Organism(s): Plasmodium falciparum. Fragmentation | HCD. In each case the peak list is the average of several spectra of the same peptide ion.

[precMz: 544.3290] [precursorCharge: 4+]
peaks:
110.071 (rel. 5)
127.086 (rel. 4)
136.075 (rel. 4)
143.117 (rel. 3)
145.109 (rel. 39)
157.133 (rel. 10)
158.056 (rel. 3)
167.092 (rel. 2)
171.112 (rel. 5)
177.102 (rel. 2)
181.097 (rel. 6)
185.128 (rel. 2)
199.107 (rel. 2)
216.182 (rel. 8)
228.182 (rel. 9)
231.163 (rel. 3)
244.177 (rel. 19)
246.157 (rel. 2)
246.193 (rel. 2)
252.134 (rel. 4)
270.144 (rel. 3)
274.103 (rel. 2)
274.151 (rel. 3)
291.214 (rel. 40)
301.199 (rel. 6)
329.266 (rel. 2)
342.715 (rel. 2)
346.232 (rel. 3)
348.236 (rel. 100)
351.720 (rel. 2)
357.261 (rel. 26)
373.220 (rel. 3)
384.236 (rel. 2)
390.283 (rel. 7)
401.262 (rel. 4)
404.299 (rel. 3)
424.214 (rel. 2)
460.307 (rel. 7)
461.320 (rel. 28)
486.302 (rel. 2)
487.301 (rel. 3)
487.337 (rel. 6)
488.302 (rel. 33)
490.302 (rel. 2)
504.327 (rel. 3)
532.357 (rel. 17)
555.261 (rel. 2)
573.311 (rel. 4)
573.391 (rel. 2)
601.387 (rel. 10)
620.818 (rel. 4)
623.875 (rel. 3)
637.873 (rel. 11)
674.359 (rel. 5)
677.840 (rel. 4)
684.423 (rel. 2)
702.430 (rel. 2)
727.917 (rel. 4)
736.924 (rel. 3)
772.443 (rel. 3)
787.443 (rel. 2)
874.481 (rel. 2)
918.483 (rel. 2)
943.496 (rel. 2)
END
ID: [iTRAQ4plex]-VIMITGDQK[iTRAQ4plex]PTAVAIGK[iTRAQ4plex]
P(correct): 0.99
PTMs: an iTRAQ 4-plex tag on the N-terminus, an iTRAQ 4-plex tag on K9 and an iTRAQ 4-plex tag on K17
Molecular formula: C89[13C]9H172N23[15N]3O26S
Calculated monoisotopic mass: 2173.2870 Da
Cleavages seen: 13 of 16
Protein match: P-type sodium-transporting ATPase4 (ATP4, A0A143ZZK9)
Taxon: Plasmodium falciparum
Residues whose order the peaks leave open: G6-D7, Q8-K9, P10-T11
Assigned peaks: y1 (291.214) | y2 (348.236) | y3 (461.320) | y3^2+ (231.163) | y4 (532.357) | b1 (244.177) | b2 (357.261) | b3 (488.302) | b4 (601.387) | b5 (702.430) | b7 (874.481) | b9^2+ (637.873) | b11^2+ (736.924) | b12^2+ (772.443) | b5-H2O (684.423) | b11-H2O^2+ (727.917) | a1 (216.182) | a2 (329.266) | a3 (460.307) | a4 (573.391) | internal AV-CO (143.117) | internal AI-CO (157.133) | internal AV (171.112) | internal PT-H2O (181.097) | internal AI (185.128) | internal PT (199.107) | internal PTA-H2O (252.134) | internal PTA (270.144) | internal TGD (274.103) | internal QK[iTRAQ4plex] (401.262) | internal GDQK[iTRAQ4plex] (573.311) | tag ion (145.109)